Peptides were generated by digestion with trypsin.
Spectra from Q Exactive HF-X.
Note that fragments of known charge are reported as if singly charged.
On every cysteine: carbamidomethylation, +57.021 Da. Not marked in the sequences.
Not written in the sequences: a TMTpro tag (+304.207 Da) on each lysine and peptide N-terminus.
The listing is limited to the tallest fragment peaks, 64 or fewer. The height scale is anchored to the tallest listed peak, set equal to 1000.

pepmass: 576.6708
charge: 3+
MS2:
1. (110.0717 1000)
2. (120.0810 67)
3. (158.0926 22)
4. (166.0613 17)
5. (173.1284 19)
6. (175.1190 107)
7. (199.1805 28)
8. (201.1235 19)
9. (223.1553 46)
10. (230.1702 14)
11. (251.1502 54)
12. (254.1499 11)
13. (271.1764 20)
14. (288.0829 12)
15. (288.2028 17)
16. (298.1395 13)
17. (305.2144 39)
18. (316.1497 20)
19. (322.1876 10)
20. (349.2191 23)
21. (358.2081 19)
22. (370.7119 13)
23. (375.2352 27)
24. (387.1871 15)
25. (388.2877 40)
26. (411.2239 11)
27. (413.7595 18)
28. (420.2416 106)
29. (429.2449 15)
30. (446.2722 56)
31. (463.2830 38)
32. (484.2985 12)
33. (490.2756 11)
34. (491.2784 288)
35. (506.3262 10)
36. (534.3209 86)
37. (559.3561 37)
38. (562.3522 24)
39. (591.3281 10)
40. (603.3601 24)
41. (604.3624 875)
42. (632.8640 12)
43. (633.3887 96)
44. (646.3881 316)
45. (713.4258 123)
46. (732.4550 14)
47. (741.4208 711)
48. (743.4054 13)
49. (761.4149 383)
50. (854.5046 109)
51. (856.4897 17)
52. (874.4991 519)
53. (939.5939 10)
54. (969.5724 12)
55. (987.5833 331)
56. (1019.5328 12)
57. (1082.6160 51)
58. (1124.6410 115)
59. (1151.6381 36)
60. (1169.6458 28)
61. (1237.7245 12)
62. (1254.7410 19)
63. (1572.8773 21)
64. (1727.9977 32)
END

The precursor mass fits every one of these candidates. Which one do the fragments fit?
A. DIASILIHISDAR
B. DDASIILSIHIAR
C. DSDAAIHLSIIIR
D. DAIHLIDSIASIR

D, sequence DAIHLIDSIASIR.

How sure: 0.99
Interpreted peaks: immonium H at 110.07, b3 at 604.36, b4 at 741.42, y8 at 874.50, y7 at 761.41, y9 at 987.58, y6 at 646.39, b2 at 491.28, a4 at 713.43, y10 at 1124.64, b5 at 854.50, y1 at 175.12, b1 at 420.24, y4 at 446.27, IH internal at 251.15, b7 at 1082.62, IH-CO internal at 223.16, cleaved tag at 305.21, a2 at 463.28, y5 at 559.36, b8-H2O at 1151.64, precursor at 1728.00, b8 at 1169.65, y3 at 375.24, y1-NH3 at 158.09, y2-NH3 at 271.18, IDS internal at 316.15, y3-NH3 at 358.21, SI internal at 201.12, SI-CO internal at 173.13, y8-H2O at 856.49, y2 at 288.20, y4-NH3 at 429.24, DSIA internal at 387.19, IDS-H2O internal at 298.14, y7-H2O at 743.41, y9-H2O at 969.57, b6(2+) at 484.30, y11 at 1237.72, b9-H2O(2+) at 632.86, AIH internal at 322.19